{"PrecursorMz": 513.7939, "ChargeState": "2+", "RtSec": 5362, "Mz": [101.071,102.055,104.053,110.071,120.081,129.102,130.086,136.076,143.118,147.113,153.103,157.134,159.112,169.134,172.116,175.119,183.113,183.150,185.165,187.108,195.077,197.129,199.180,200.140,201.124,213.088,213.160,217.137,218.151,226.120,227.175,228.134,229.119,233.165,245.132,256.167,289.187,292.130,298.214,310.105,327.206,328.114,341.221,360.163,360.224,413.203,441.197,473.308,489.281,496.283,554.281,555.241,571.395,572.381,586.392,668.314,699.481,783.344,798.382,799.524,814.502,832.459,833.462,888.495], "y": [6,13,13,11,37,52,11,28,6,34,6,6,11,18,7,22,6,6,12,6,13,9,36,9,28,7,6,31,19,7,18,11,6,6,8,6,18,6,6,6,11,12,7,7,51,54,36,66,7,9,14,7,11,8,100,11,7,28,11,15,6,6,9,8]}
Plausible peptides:
1. (-17.03)-QTDILIAAAK - high
Elemental formula: C46H79N11O15 | Error: -2.4 ppm | Intensity explained: 58% | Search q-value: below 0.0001
Peak identities: 586.392 (y6+) | 473.308 (y5+) | 413.203 (a4+) | 129.102 (y1-H2O+) | 360.224 (y4+) | 441.197 (b4+) | 199.180 (internal IL-CO) | 147.113 (y1+) | 201.124 (y2-NH3+) | 218.151 (y2+) | 289.187 (y3+) | 227.175 (internal IL) | 554.281 (b5+) | 195.077 (b2-H2O+) | 328.114 (b3+) | 130.086 (y1-NH3+) | 200.140 (y2-H2O+) | 213.088 (b2+) | 699.481 (y7+) | 814.502 (y8+) | 101.071 (imm(Q)) | 298.214 (internal LIA) | 229.119 (internal DI) | 310.105 (b3-H2O+) | 256.167 (internal IAA)

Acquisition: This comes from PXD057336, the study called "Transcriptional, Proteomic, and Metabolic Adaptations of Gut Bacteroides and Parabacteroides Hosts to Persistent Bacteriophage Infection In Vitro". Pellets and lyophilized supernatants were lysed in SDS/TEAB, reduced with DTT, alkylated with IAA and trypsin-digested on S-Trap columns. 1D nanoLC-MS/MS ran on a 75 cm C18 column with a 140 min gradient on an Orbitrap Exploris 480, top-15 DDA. Protein digestion was performed with trypsin. Mass spectrometer Orbitrap Exploris 480, fragmentation HCD.